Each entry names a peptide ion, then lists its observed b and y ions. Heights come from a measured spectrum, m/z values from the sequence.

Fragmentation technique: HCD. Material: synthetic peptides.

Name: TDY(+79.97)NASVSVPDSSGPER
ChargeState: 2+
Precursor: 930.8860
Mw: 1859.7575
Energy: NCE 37
MZ: [175.119, 217.082, 401.214, 458.236, 460.112, 545.268, 574.154, 632.300, 645.192, 732.224, 747.327, 844.380, 943.448, 1030.480, 1129.548, 1216.580, 1287.618, 1401.661]
relInt: [8, 7, 3, 5, 14, 3, 10, 46, 16, 2, 3, 100, 15, 59, 16, 31, 8, 3]
label: ["y1", "b2", "y3", "y4", "b3", "y5", "b4", "y6", "b5", "b6", "y7", "y8", "y9", "y10", "y11", "y12", "y13", "y14"]

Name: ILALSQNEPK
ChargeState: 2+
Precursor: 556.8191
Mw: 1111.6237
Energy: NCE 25
MZ: [227.175, 244.166, 298.213, 408.217, 411.297, 443.735, 487.251, 500.277, 615.310, 702.342, 815.426, 869.473, 886.463, 999.547]
relInt: [48, 8, 26, 2, 4, 5, 3, 8, 5, 36, 25, 3, 100, 11]
label: ["b2", "y2", "b3", "y7^2+", "b4", "y8^2+", "y4", "y9^2+", "y5", "y6", "y7", "b8", "y8", "y9"]

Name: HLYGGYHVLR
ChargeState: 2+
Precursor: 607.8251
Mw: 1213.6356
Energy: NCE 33
MZ: [175.119, 251.150, 288.203, 387.271, 401.222, 414.214, 414.693, 482.754, 524.330, 539.296, 687.394, 691.320, 744.415, 801.437, 927.447, 964.500, 1077.584]
relInt: [11, 62, 3, 1, 2, 5, 3, 3, 2, 3, 1, 2, 3, 27, 1, 100, 30]
label: ["y1", "b2", "y2", "y3", "y7^2+", "b3", "b7^2+", "y8^2+", "y4", "y9^2+", "y5", "b6", "y6", "y7", "b8", "y8", "y9"]

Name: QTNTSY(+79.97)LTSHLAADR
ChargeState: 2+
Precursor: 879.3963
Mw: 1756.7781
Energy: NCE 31
MZ: [175.119, 230.114, 290.146, 361.183, 432.220, 545.304, 657.298, 682.363, 707.822, 764.843, 769.395, 983.527, 1226.557, 1313.589, 1414.636]
relInt: [86, 16, 23, 49, 75, 67, 43, 67, 53, 89, 100, 98, 55, 80, 47]
label: ["y1", "b2", "y2", "y3", "y4", "y5", "y11^2+", "y6", "y12^2+", "y13^2+", "y7", "y9", "y10", "y11", "y12"]

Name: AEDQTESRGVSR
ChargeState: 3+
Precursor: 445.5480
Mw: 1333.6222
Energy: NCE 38
MZ: [175.119, 201.087, 262.151, 287.675, 316.114, 331.191, 361.219, 395.712, 418.241, 446.236, 510.265, 567.779, 632.300, 661.374]
relInt: [31, 29, 10, 2, 2, 54, 2, 17, 26, 43, 78, 100, 26, 2]
label: ["y1", "b2", "y2", "y5^2+", "b3", "y6^2+", "y3", "y7^2+", "y4", "y8^2+", "y9^2+", "y10^2+", "y11^2+", "y6"]

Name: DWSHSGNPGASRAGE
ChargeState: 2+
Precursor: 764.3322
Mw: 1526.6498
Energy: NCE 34
MZ: [148.060, 205.082, 276.119, 302.114, 389.146, 432.220, 519.252, 526.204, 570.263, 590.289, 613.237, 613.779, 626.776, 647.311, 662.295, 670.258, 690.806, 706.819, 744.363, 784.301, 858.406, 915.428, 1002.460, 1009.412, 1139.519, 1226.551]
relInt: [3, 2, 1, 12, 3, 4, 10, 13, 47, 7, 12, 21, 3, 11, 2, 4, 3, 7, 100, 18, 15, 60, 92, 2, 14, 11]
label: ["y1", "y2", "y3", "b2", "b3", "y4", "y5", "b4", "y12^2+", "y6", "b5", "y13^2+", "b12^2+", "y7", "b13^2+", "b6", "b14^2+", "y14^2+", "y8", "b7", "y9", "y10", "y11", "b10", "y12", "y13"]

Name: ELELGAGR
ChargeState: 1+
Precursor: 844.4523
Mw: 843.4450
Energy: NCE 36
MZ: [175.119, 360.199, 372.177, 473.283, 485.261, 670.341]
relInt: [69, 11, 100, 9, 23, 5]
label: ["y1", "y4", "b3", "y5", "b4", "b7"]